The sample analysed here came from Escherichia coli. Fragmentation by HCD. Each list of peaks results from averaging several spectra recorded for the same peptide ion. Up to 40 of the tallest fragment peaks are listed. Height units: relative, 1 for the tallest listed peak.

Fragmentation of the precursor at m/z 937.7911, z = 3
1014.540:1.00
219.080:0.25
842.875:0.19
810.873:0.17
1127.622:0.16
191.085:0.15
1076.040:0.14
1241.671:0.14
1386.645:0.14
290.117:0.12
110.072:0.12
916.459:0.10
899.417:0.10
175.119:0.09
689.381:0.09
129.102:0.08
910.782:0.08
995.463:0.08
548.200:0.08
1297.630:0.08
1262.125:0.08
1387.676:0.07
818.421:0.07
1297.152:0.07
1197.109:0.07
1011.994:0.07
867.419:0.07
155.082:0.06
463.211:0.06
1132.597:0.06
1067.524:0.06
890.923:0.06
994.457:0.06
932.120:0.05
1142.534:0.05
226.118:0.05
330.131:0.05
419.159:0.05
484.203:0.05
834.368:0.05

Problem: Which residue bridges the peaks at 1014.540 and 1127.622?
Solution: The residue matching the gap of 113.082 is leucine or isoleucine (L/I), residue mass 113.084.

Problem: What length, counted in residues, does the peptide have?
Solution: 23 residues.

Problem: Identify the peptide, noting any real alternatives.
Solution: M(ox)AAEEIKELC(cam)QNHNIPVELIQC(cam)R
Posterior probability: 0.99

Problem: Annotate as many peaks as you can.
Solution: 175.119 [y1 +R] | 463.211 [y3 +QC(cam)] | 689.381 [y5 +LI] | 818.421 [y6 +E] | 1014.540 [y8 +PV] | 1127.622 [y9 +I] | 1241.671 [y10 +N] | 890.923 [y14 2+] | 1011.994 [y16 2+ +EL] | 1076.040 [y17 2+ +K] | 1132.597 [y18 2+ +I] | 1197.109 [y19 2+ +E] | 1297.152 [y21 2+ +AE] | 219.080 [b2 +M(ox)A] | 290.117 [b3 +A] | 419.159 [b4 +E] | 548.200 [b5 +E] | 842.875 [b14 2+] | 899.417 [b15 2+ +I] | 1067.524 [y17-NH3 2+] | 155.082 [b2-CH4SO] | 226.118 [b3-CH4SO] | 484.203 [b5-CH4SO] | 834.368 [b14-NH3 2+] | 191.085 [a2] | 916.459 [prec-CH4SO 3+] | 932.120 [prec-NH3 3+] | 330.131 [int(AEE)] | 110.072 [imm H]

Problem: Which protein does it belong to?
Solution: PTS system galactitol-specific EIIB component (gatB, P37188), residues 18 to 40.

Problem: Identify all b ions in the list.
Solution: b2, b3, b4, b5, b14 and b15.

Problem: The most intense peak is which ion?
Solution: Identity of m/z 1014.540: y8 - the last 8 residues (PVELIQCR), charge 1+.